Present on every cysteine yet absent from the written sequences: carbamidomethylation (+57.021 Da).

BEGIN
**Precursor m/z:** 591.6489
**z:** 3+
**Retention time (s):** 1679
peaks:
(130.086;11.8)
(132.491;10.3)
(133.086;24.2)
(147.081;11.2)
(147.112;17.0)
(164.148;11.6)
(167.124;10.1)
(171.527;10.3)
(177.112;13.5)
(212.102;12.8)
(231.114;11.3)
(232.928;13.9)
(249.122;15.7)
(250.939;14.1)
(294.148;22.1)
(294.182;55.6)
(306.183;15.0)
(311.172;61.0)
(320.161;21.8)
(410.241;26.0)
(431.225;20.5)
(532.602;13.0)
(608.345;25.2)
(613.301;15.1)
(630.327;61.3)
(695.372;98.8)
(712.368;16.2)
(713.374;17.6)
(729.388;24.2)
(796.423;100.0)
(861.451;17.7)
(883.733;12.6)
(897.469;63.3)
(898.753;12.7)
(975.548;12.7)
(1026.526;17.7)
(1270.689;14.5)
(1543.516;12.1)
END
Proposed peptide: NPVVYGVFTTSSNIFK (prob. 0.99)
Formula: C83H125N19O24
Mass error: +5.9 ppm
Share of listed intensity explained: 72%
Bond coverage: 11 of 15
From protein: Semaphorin-3A (SEMA3A, Q14563)
Residues: 321-336
Taxon: Homo sapiens
Observed mass: 1771.925 Da
Order taken from the database: N1-P2, Y5-G6, S12-I14
Fragment assignments:
mz,ion
796.423,y7
695.372,y6
897.469,y8
630.327,b6
311.172,b3
294.182,y2
410.241,b4
608.345,y5
729.388,b7
294.148,b3-NH3
320.161,int(VYG)
1026.526,y9-H2O
147.112,y1
712.368,b7-NH3
249.122,int(FT)
613.301,b6-NH3
212.102,b2
130.086,y1-NH3
231.114,int(FT-H2O)

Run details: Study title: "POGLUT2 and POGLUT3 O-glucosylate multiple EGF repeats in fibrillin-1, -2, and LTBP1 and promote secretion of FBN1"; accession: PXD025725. Organism(s): Homo sapiens. Experimental condition: strain: HEK293T; material: recombinant protein purified from conditioned medium; genotype: wild type; protein: FBN2 N-terminal fragment. Proteins were proteolysed with trypsin. Spectra were recorded on Q Exactive using HCD fragmentation.